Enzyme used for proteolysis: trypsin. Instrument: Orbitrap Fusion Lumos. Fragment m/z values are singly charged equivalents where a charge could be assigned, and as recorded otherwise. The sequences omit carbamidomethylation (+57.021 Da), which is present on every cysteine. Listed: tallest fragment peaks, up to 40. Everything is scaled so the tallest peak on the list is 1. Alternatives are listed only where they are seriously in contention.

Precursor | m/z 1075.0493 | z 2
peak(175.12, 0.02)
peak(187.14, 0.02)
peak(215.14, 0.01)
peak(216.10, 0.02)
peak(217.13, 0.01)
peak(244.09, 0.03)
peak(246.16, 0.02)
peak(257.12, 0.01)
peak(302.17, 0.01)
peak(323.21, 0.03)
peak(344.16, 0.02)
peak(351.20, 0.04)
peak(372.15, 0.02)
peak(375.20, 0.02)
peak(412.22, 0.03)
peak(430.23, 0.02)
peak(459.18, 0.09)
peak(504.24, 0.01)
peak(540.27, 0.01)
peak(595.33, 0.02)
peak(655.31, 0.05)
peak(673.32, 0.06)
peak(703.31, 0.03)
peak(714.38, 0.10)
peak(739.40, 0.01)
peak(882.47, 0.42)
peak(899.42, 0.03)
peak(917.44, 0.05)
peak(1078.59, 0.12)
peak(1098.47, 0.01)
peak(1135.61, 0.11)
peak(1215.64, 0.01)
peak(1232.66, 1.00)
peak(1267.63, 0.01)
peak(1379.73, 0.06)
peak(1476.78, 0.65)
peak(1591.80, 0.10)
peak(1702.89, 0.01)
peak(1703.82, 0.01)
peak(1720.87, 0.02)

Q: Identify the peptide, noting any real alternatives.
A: TLSGAQDPFPGPVPAPLEEAR (confidence 0.99)

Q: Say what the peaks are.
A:
* 175.12 = y1
* 187.14 = a2
* 215.14 = b2
* 216.10 = internal SGA
* 244.09 = internal QD
* 246.16 = y2
* 257.12 = internal GAQ
* 302.17 = b3
* 344.16 = internal SGAQ
* 351.20 = internal PGPV
* 372.15 = internal GAQD
* 375.20 = y3
* 412.22 = b5-H2O
* 430.23 = b5
* 504.24 = y4
* 540.27 = b6-H2O
* 595.33 = internal PFPGPV
* 655.31 = b7-H2O
* 673.32 = b7
* 714.38 = y6
* 882.47 = y8
* 899.42 = b9-H2O
* 917.44 = b9
* 1078.59 = y10
* 1135.61 = y11
* 1215.64 = y12-NH3
* 1232.66 = y12
* 1267.63 = b13
* 1379.73 = y13
* 1476.78 = y14
* 1591.80 = y15

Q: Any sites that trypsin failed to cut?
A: It has none.

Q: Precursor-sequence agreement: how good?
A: Since the calculated m/z is 1075.0498, the error works out to -0.5 ppm.

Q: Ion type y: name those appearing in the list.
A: y1, y2, y3, y4, y6, y8, y10, y11, y12, y13, y14 and y15.